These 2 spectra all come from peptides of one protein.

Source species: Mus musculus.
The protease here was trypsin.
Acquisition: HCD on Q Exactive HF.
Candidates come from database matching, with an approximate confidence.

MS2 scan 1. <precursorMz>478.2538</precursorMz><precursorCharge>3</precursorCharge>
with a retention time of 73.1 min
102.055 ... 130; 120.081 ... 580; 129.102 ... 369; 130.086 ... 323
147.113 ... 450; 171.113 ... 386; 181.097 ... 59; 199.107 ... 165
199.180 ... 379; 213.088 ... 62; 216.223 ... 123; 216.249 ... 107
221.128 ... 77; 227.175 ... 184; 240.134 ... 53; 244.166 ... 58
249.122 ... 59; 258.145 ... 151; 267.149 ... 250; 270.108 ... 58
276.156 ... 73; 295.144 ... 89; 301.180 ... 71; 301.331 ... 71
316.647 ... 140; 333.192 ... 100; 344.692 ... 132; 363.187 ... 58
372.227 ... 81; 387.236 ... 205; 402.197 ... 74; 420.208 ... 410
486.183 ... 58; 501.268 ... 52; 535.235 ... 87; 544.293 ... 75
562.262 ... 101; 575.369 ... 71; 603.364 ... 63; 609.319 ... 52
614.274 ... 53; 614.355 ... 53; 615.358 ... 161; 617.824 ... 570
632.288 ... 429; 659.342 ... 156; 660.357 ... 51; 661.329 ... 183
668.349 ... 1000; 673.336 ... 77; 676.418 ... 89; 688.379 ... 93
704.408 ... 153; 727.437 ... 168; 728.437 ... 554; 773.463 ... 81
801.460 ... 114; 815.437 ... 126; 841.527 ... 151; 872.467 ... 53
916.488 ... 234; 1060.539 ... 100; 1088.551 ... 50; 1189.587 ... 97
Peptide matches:
- PTFVRSIPDGSEK: 0.99
Marked peaks: 102.055 Imm-E, 120.081 Imm-F, 129.102 y_1-H2O, 130.086 y_1-NH3, 147.113 y_1, 171.113 a_2, 181.097 b_2-H2O, 199.107 b_2, 213.088 PD internal, 221.128 TF-CO internal, 249.122 TF internal, 258.145 y_2-H2O, 270.108 PDG internal, 276.156 y_2, 316.647 y_6++, 344.692 b_6++, 363.187 y_3, 402.197 y_4-H2O, 420.208 y_4, 486.183 PDGSE internal, 535.235 y_5, 544.293 y_10++, 614.274 y_6-H2O, 617.824 y_11++, 632.288 y_6, 659.342 y_12-H2O++, 668.349 y_12++, 688.379 b_6, 773.463 a_7, 801.460 b_7

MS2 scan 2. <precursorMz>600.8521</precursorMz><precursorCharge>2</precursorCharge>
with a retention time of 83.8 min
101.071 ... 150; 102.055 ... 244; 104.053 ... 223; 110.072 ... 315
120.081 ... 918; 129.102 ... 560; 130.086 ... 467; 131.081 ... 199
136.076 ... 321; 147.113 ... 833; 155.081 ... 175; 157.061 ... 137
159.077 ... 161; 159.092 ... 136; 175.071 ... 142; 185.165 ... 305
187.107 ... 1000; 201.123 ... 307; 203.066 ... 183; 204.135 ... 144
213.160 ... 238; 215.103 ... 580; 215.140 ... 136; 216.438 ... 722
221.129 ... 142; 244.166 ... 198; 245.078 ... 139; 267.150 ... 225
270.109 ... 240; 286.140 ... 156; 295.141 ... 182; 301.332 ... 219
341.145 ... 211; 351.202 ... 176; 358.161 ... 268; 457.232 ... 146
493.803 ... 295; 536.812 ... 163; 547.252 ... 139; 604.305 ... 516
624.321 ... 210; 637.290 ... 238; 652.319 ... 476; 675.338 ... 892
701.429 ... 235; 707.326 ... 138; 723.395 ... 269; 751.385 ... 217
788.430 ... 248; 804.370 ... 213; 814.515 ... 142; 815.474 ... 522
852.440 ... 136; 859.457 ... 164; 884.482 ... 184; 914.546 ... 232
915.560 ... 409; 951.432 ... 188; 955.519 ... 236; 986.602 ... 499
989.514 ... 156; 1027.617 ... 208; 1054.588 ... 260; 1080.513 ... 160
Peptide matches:
- DVATLLRDAVK: 0.99
Marked peaks: 129.102 y_1-H2O, 130.086 y_1-NH3, 147.113 y_1, 187.107 a_2, 215.103 b_2, 286.140 b_3, 493.803 y_9++, 701.429 y_6, 814.515 y_7, 884.482 b_8, 915.560 y_8, 955.519 b_9, 986.602 y_9, 1054.588 b_10

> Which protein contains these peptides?
Hexokinase-1 (Hk1, P17710).

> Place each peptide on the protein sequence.
PTFVRSIPDGSEK (121-133), DVATLLRDAVK (688-698).

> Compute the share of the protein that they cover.
The sequence coverage is 24 of 974 residues, equal to 2%.